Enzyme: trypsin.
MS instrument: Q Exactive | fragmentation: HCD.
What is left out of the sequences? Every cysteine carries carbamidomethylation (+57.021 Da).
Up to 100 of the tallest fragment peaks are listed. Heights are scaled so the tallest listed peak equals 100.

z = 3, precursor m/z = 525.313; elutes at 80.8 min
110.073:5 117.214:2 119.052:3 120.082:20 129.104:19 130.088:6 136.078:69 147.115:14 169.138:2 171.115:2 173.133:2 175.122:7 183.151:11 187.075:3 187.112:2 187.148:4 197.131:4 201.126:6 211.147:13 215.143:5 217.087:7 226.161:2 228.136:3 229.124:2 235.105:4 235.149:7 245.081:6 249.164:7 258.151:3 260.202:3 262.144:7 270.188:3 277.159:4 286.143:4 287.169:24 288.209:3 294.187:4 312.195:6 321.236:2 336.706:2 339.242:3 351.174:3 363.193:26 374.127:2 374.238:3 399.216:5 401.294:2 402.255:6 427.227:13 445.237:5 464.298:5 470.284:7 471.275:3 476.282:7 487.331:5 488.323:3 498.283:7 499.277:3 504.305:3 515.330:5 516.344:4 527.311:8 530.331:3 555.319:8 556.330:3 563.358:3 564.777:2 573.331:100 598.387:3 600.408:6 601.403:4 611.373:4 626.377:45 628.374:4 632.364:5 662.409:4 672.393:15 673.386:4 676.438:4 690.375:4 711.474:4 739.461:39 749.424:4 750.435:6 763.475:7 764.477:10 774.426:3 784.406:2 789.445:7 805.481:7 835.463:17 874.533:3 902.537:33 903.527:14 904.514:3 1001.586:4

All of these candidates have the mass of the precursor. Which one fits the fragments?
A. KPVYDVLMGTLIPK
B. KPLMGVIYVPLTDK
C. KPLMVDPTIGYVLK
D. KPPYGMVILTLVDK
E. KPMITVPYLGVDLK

B
Matches (b and y ions) = 1 for A, 14 for B, 5 for C, 2 for D and 4 for E.

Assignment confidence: high
Interpreted peaks: 129.104 [y1-H2O], 130.088 [y1-NH3], 136.078 [imm Y], 147.115 [y1], 183.151 [int PL-CO], 187.148 [int LT-CO], 197.131 [int VP], 211.147 [int PL], 215.143 [int LT], 226.161 [b2], 249.164 [int IY-CO], 262.144 [y2], 277.159 [int IY], 287.169 [y5++], 294.187 [int PLT-H2O], 312.195 [int PLT], 321.236 [b3-H2O], 336.706 [y6++], 339.242 [b3], 363.193 [y3], 470.284 [b4], 476.282 [y4], 498.283 [int PLMGV], 527.311 [b5], 555.319 [y5-H2O], 573.331 [y5], 626.377 [b6], 672.393 [y6], 739.461 [b7], 835.463 [y7], 874.533 [a8], 902.537 [b8], 1001.586 [b9]